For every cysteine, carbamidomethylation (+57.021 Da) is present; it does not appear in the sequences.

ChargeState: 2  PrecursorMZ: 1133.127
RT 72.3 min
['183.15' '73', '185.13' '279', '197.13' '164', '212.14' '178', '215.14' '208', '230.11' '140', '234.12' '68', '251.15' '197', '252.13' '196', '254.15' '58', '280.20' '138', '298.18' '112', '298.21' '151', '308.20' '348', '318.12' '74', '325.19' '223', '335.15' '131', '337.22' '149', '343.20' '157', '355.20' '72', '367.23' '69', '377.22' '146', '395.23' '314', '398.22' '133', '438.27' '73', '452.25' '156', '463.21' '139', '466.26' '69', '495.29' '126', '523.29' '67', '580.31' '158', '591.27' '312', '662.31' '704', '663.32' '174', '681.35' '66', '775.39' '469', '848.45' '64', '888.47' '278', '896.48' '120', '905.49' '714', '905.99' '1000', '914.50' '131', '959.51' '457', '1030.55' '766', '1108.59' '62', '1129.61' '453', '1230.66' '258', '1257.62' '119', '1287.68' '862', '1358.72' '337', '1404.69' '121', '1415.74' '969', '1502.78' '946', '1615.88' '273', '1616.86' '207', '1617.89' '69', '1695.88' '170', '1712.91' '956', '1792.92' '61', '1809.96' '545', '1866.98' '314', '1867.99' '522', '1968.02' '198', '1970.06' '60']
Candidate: ALITGPPLSGAGTVAALLAQQCR
P(correct): 99%
Modifications: only the fixed ones
Source protein: Uncharacterized protein (LMXM_27_1950, E9AZ99)
Location: 521-543
Precursor neutral mass: 2264.239 Da
Residues whose order the peaks leave open: A1-L2, P7-L8, C22-R23
What each peak is:
mz,ion
185.13,b2
197.13,internal IT-18
215.14,internal IT
230.11,internal AGT
252.13,internal GPP
280.20,b3-18
298.18,internal PLS
298.21,b3
308.20,internal PPL
318.12,y2-17
335.15,y2
343.20,internal TVAA
355.20,internal PLSG
395.23,internal PPLS
438.27,b5-18
452.25,internal PPLSG
463.21,y3
523.29,internal PPLSGA
591.27,y4
662.31,y5
775.39,y6
888.47,y7
896.48,y18-18^2
905.49,y18^2
905.99,y18^2+i
959.51,y8
1030.55,y9
1129.61,y10
1230.66,y11
1287.68,y12
1358.72,y13
1415.74,y14
1502.78,y15
1695.88,y17-17
1712.91,y17
1809.96,y18
1866.98,y19
1867.99,y19+i
1968.02,y20

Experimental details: The sample under study is from Leishmania mexicana MHOM/GT/2001/U1103. Recorded for this sample: strain: MHOM/GT/2001/U1103 Cas9 T7; material: flagellar skeletons (axonemes) of promastigotes; genotype: parental (Cas9 T7); extract: detergent- and salt-insoluble flagellar skeleton fraction. Peptides were generated by digestion with trypsin. Fragment spectra were generated by HCD and measured on Q Exactive.